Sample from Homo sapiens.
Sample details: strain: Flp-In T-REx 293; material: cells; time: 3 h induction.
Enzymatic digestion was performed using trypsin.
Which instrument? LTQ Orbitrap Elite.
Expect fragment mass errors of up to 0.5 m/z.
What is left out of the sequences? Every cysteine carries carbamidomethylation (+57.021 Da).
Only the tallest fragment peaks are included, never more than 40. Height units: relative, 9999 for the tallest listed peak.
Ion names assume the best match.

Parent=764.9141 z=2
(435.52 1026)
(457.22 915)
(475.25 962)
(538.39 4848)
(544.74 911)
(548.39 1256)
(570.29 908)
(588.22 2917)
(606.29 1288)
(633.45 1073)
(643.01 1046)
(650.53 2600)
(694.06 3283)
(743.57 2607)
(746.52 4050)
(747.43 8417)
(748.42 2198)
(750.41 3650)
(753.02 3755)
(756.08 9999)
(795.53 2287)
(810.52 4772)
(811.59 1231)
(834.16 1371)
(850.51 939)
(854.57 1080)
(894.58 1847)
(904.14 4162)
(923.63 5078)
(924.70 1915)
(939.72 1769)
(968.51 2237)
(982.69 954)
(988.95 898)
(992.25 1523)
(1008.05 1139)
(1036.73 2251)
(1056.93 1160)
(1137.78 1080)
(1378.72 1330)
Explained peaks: 548.39 -> y5; 810.52 -> y7; 923.63 -> y8; 1036.73 -> y9; 1137.78 -> y10; 643.01 -> y11 2+; 606.29 -> b5; 1378.72 -> b12; 475.25 -> b4-H2O; 588.22 -> b5-H2O; 756.08 -> p-H2O 2+; 811.59 -> y7 13C; 924.70 -> y8 13C
Call: EDFTLLDFINAVK(+4.03)
Certainty: 99%
Other contenders: none
Chemical formula: C71H105[2H]4N15O22
Precursor mass error: +0.9 ppm
Bonds covered: 7 of 12
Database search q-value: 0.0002
From protein: Ubiquitin-like modifier-activating enzyme 6 (UBA6, A0AVT1)
Position in protein: 964-976
Observed mass: 1527.814 Da
Order not shown by the fragments: E1-D2, D7-F8, I9-V12